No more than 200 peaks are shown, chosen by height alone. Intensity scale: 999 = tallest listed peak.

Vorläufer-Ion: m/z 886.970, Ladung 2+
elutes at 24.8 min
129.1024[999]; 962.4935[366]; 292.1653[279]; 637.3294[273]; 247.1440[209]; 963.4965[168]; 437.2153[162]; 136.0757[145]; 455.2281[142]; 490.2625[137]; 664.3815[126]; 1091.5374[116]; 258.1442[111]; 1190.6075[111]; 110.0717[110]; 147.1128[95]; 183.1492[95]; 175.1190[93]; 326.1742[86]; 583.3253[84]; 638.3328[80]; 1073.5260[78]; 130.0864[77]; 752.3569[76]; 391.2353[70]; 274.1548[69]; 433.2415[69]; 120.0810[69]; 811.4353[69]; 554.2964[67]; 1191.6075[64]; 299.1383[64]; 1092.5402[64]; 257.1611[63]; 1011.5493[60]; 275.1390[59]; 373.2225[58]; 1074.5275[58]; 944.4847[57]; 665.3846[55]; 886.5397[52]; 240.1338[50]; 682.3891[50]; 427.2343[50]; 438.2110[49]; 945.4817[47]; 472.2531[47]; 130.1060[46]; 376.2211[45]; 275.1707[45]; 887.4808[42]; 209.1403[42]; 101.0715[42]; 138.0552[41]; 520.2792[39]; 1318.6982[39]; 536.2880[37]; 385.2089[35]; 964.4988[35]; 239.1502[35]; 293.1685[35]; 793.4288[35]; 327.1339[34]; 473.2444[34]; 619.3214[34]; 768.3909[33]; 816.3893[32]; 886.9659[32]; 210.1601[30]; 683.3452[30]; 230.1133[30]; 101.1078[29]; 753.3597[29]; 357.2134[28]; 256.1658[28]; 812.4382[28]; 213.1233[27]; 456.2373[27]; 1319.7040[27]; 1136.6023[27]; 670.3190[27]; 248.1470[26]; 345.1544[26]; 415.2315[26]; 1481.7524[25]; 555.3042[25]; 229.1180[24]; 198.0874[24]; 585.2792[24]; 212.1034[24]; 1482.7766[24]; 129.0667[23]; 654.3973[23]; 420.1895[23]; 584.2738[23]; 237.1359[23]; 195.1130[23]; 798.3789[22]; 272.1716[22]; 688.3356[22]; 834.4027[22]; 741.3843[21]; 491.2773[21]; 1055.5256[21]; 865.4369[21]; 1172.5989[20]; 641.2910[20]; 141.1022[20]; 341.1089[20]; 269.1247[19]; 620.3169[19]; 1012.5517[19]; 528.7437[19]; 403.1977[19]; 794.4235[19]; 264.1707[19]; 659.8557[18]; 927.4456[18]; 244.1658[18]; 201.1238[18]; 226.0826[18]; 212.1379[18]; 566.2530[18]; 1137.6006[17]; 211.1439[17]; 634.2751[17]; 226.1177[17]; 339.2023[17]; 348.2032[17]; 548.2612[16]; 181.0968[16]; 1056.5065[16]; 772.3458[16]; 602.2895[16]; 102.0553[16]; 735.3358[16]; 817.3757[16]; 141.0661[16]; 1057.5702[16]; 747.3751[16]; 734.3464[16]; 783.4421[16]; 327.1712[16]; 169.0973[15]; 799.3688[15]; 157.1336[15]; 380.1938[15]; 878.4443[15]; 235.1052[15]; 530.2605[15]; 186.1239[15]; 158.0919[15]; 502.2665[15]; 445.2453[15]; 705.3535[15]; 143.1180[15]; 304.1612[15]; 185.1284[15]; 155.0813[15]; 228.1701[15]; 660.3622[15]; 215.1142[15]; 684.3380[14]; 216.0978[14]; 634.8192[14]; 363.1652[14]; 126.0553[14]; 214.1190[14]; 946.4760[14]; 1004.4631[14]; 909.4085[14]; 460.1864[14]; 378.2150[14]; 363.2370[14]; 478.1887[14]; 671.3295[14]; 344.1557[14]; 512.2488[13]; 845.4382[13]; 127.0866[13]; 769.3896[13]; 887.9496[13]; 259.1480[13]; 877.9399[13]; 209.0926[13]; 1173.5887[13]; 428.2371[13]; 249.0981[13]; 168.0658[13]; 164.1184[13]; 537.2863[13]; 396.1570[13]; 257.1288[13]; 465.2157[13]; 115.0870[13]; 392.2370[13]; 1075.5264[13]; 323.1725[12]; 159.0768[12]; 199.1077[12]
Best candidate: KYYKVEPLDFGGTQK 0.90
Chemical formula: C83H125N19O24 | Explained intensity: 69% | Bond coverage: 13 of 14 | Source protein: Beta-hexosaminidase subunit beta (HEXB, P07686) | Taxon: Homo sapiens | Order taken from the database: K1-Y2
Labelled peaks: 129.1024 -> y1-H2O, 962.4935 -> y9, 292.1653 -> b2, 637.3294 -> y6, 963.4965 -> y9 13C, 437.2153 -> b3-H2O, 136.0757 -> imm. Y, 455.2281 -> b3, 490.2625 -> y5, 664.3815 -> b5-H2O, 1091.5374 -> y10, 258.1442 -> y2-NH3, 1190.6075 -> y11, 147.1128 -> y1, 183.1492 -> PL-CO internal, 583.3253 -> b4, 638.3328 -> y6 13C, 1073.5260 -> y10-H2O, 130.0864 -> y1-NH3, 752.3569 -> y7, 391.2353 -> YKV internal, 274.1548 -> b2-H2O, 433.2415 -> y4, 120.0810 -> imm. F, 811.4353 -> b6, 554.2964 -> YYKV internal, 1191.6075 -> y11 13C, 299.1383 -> YY-CO internal, 1092.5402 -> y10 13C, 257.1611 -> y2-H2O, 275.1390 -> b2-NH3, 1074.5275 -> y10-H2O 13C, 944.4847 -> y9-H2O, 665.3846 -> b5-H2O 13C, 682.3891 -> b5, 427.2343 -> a3, 945.4817 -> y9-H2O 13C, 472.2531 -> y5-H2O, 130.1060 -> y1-H2O 13C, 376.2211 -> y3, 275.1707 -> y2, 101.0715 -> imm. Q, 520.2792 -> YKVE internal, 1318.6982 -> y12, 964.4988 -> y9 13C2, 293.1685 -> b2 13C, 793.4288 -> b6-H2O, 327.1339 -> YY internal, 619.3214 -> y6-H2O, 886.9659 -> p++, 230.1133 -> TQ internal, 101.1078 -> a1, 753.3597 -> y7 13C, 357.2134 -> KVE internal, 812.4382 -> b6 13C, 1319.7040 -> y12 13C, 1136.6023 -> b9, 415.2315 -> y4-H2O, 1481.7524 -> y13, 555.3042 -> YYKV internal 13C, 229.1180 -> VE internal, 198.0874 -> GGT-H2O internal, 212.1034 -> TQ-H2O internal, 654.3973 -> a5, 741.3843 -> y13++, 865.4369 -> y8, 1172.5989 -> y11-H2O, 264.1707 -> a2, 659.8557 -> y12++, 201.1238 -> VE-CO internal, 1137.6006 -> b9 13C, 211.1439 -> PL internal, 339.2023 -> KVE-H2O internal, 102.0553 -> imm. E, 735.3358 -> y7-NH3, 141.0661 -> GT-H2O internal, 734.3464 -> y7-H2O, 783.4421 -> a6, 530.2605 -> PLDFG internal, 228.1701 -> KV internal, 660.3622 -> y12++ 13C, 216.0978 -> GGT internal, 363.1652 -> FGGT internal, 344.1557 -> GGTQ internal, 259.1480 -> y2-NH3 13C, 428.2371 -> a3 13C, 392.2370 -> YKV internal 13C, 1075.5264 -> y10-H2O 13C2, 159.0768 -> GT internal

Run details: Species of origin: Homo sapiens. Sample conditions: material: breast tumor biopsy tissue; clinical group: breast adenocarcinoma. Protein digestion was performed with trypsin. The technique used to fragment the peptides was HCD.